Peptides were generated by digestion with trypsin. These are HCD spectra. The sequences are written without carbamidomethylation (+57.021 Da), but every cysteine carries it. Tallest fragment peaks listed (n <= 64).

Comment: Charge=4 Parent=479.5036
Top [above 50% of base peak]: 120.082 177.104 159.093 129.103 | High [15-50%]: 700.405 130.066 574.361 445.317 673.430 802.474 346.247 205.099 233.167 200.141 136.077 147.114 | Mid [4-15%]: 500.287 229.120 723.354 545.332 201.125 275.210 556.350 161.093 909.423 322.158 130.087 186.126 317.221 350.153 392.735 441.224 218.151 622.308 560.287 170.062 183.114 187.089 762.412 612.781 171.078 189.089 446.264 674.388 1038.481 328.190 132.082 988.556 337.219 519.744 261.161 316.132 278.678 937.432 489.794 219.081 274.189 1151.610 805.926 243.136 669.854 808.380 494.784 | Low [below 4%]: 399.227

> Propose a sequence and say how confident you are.
GFTSGKWYWEVEVAKK
Est. probability: 99%

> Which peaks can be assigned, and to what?
120.082 is imm(F) | 129.103 is y1-18 | 130.087 is y1-17 | 136.077 is imm(Y) | 147.114 is y1 | 159.093 is imm(W) | 161.093 is int. TS-28 | 171.078 is int. TS-18 | 177.104 is a2 | 186.126 is int. GK | 187.089 is b2-18 | 189.089 is int. TS | 200.141 is int. AK | 201.125 is int. EV-28 | 205.099 is b2 | 229.120 is int. EV | 275.210 is y2 | 278.678 is y5-18(2+) | 316.132 is int. WE | 322.158 is int. WY-28 | 328.190 is int. VEV | 337.219 is y6(2+) | 346.247 is y3 | 350.153 is int. WY | 392.735 is y7-18(2+) | 399.227 is int. VEVA | 445.317 is y4 | 494.784 is y8(2+) | 556.350 is y5-18 | 560.287 is b6-18 | 574.361 is y5 | 612.781 is b10-18(2+) | 673.430 is y6 | 802.474 is y7 | 988.556 is y8 | 1151.610 is y9

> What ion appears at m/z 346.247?
The m/z 346.247 peak is y3, meaning the last 3 residues (AKK), charge 1+.